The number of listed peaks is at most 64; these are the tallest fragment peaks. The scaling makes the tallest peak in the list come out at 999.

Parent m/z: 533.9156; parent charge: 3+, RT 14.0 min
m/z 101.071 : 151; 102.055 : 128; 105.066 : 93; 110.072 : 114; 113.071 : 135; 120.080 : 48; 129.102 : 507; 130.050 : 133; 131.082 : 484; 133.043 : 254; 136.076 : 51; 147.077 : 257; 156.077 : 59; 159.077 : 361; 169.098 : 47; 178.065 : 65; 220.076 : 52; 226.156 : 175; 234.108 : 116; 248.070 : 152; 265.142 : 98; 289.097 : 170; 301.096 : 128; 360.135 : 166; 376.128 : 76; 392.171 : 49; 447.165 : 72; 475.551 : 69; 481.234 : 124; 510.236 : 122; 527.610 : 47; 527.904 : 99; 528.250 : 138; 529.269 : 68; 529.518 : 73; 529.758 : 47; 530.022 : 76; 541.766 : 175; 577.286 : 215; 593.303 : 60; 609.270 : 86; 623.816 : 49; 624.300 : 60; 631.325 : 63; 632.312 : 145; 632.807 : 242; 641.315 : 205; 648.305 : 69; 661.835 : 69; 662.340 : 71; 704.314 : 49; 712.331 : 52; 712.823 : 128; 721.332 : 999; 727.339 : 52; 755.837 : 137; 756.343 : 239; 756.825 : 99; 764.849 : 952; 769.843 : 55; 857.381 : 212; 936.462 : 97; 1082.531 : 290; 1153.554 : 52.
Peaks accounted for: y1 147.077, y2 234.108, y5 609.270, y6 756.343, y7 857.381, y9 1082.531, y9++ 541.766, y10 1153.554, y10++ 577.286, y11++ 641.315, y12++ 721.332, y13++ 764.849, y13+++ 510.236, b2 159.077, b4 447.165, b13++ 727.339, y1-NH3 130.050, y3-H2O 376.128, y11-H2O++ 632.312, y11-NH3++ 632.807, y12-H2O++ 712.331, y12-NH3++ 712.823, y13-H2O++ 755.837, b3-H2O 301.096, a2 131.082, prec-H2O+++ 527.904, int AP 169.098, int SC[Carbamidomethyl]-CO 220.076, int PK 226.156, int SC[Carbamidomethyl] 248.070, int C[Carbamidomethyl]Q 289.097, int C[Carbamidomethyl]QA 360.135, Q immonium 101.071, F immonium 120.080, C(cam) immonium 133.043
Possible identities:
1. ASC[Carbamidomethyl]QAPKTFKSC[Carbamidomethyl]SQ, high, 99%
Molecular formula: C65H106N20O23S2
Theoretical neutral mass: 1598.7181 Da
Matched intensity: 73%
Cleavages seen: 10 of 13
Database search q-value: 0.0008
Taxon: Homo sapiens
Neutral mass: 1598.725 Da

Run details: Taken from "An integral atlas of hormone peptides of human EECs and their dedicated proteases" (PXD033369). organism=Homo sapiens. Sample conditions: genotype: CPE knockout. These peptides were analyzed without prior protease digestion. Instrument for these spectra: Orbitrap Exploris 480.